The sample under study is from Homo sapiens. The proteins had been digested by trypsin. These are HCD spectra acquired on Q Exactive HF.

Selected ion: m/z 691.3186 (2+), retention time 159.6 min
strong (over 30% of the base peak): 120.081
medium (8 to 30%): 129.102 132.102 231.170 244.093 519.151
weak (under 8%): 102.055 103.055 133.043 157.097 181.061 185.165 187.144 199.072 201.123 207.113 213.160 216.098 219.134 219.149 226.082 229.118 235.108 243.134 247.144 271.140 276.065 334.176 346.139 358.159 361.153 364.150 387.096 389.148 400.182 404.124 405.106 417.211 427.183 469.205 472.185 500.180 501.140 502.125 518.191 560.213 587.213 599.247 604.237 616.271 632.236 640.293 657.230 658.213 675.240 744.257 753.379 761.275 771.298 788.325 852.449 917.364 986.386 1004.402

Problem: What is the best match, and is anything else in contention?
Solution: GVNEC[Carbamidomethyl]DIESFVL
ID confidence: 0.99

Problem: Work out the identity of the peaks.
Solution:
y1 132.102
y2 231.170
b2 157.097
b3 271.140
b4 400.182
b5 560.213
b6 675.240
b7 788.325
b8 917.364
b9 1004.402
y2-H2O 213.160
b6-H2O 657.230
b6-NH3 658.213
b7-NH3 771.298
b9-H2O 986.386
a2 129.102
DI-CO internal 201.123
SF-CO internal 207.113
NE-CO internal 216.098
FV-CO internal 219.149
NE-H2O internal 226.082
DI internal 229.118
SF internal 235.108
IE internal 243.134
NE internal 244.093
FV internal 247.144
C[Carbamidomethyl]D internal 276.065
SFV internal 334.176
ESF-H2O internal 346.139
DIE internal 358.159
ESF internal 364.150
EC[Carbamidomethyl]D-H2O internal 387.096
C[Carbamidomethyl]DI internal 389.148
NEC[Carbamidomethyl] internal 404.124
EC[Carbamidomethyl]D internal 405.106
EC[Carbamidomethyl]DI internal 518.191
NEC[Carbamidomethyl]D internal 519.151
immonium E 102.055
immonium F 120.081
immonium C(cam) 133.043

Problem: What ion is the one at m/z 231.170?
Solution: It is y2 at m/z 231.170: the last 2 residues (VL), charge 1+.

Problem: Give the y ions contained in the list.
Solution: y1 and y2.